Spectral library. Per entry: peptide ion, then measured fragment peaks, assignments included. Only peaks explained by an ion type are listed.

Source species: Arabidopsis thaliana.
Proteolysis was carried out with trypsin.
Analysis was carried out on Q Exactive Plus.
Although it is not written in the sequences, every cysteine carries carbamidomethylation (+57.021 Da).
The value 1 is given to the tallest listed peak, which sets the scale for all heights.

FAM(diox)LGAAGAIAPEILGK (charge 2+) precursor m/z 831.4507
<pre>
[120.080:0.32] <immonium F>
[129.102:0.16] <y1-H2O>
[130.086:0.04] <y1-NH3>
[147.112:0.11] <y1>
[191.116:0.16] <a2>
[204.134:0.20] <y2>
[219.112:0.33] <b2>
[227.101:0.09] <internal-PE>
[227.176:0.06] <internal-IL>
[235.074:0.15] <internal-AM(diox)>
[242.149:0.08] <internal-LGA>
[249.123:0.12] <internal-M(diox)L-CO>
[277.118:0.08] <internal-M(diox)L>
[313.186:0.07] <internal-LGAA>
[317.215:0.23] <y3>
[334.139:0.15] <internal-M(diox)LG>
[340.187:0.15] <internal-PEI>
[382.138:1.00] <b3>
[405.174:0.14] <internal-AM(diox)LG>
[411.222:0.06] <internal-IAPE>
[430.299:0.12] <y4>
[453.271:0.08] <internal-PEIL>
[552.252:0.07] <b5>
[595.282:0.09] <a6>
[623.281:0.14] <b6>
[638.387:0.05] <y6-H2O>
[656.399:0.73] <y6>
[666.323:0.05] <a7>
[694.321:0.07] <b7>
[727.428:0.39] <y7>
[840.518:0.21] <y8>
[911.548:0.11] <y9>
[968.576:0.48] <y10>
[1039.594:0.34] <y11>
[1110.642:0.12] <y12>
[1167.654:0.26] <y13>
[1280.747:0.06] <y14>
[1281.744:0.06] <y14 13C>
</pre>
Confidence: good

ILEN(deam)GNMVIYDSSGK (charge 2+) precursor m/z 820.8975
<pre>
[102.055:0.05] <immonium E>
[129.103:0.27] <y1-H2O>
[130.086:0.05] <y1-NH3>
[136.075:0.13] <immonium Y>
[147.112:0.12] <y1>
[186.123:0.04] <y2-H2O>
[199.180:1.00] <a2>
[204.134:0.18] <y2>
[215.140:0.10] <internal-LE-CO>
[227.173:0.63] <b2>
[243.132:0.13] <internal-LE>
[249.158:0.10] <internal-IY-CO>
[277.153:0.07] <internal-IY>
[287.100:0.03] <internal-N(deam)GN>
[291.167:0.08] <y3>
[356.221:0.07] <b3>
[378.195:0.20] <y4>
[493.227:0.20] <y5>
[656.290:0.48] <y6>
[707.812:0.05] <y13^2>
[769.379:0.52] <y7>
[868.451:0.28] <y8>
[999.467:0.14] <y9>
[1113.529:0.08] <y10>
[1170.537:0.11] <y11>
[1263.572:0.03] <b11>
[1285.584:0.29] <y12>
[1396.622:0.08] <y13-H2O>
[1414.617:0.27] <y13>
</pre>
Confidence: firm